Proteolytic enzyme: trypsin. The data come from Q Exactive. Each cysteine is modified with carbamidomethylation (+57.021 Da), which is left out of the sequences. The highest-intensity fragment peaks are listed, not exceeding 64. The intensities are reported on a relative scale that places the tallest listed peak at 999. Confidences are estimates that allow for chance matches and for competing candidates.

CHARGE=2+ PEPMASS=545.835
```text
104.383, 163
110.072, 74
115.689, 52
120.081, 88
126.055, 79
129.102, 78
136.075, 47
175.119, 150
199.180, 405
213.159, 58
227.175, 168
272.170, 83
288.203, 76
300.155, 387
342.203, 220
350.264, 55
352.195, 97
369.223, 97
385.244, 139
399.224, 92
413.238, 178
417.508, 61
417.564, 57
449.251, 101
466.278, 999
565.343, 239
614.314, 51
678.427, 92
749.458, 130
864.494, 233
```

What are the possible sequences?
ILDALVPPPR
Assignment confidence: high, 99%
Alternative assignments: none in contention

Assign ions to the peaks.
{"y1": 175.12, "y2": 272.17, "y3": 369.22, "y4": 466.28, "y5": 565.34, "y6": 678.43, "y7": 749.46, "y8": 864.49, "b2": 227.18, "b3": 342.20, "b4": 413.24, "y3-17": 352.20, "y4-17": 449.25, "a2": 199.18, "a4": 385.24, "int(LV)": 213.16, "int(LDA)": 300.16, "int(DALV)": 399.22}

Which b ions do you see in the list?
b2, b3 and b4.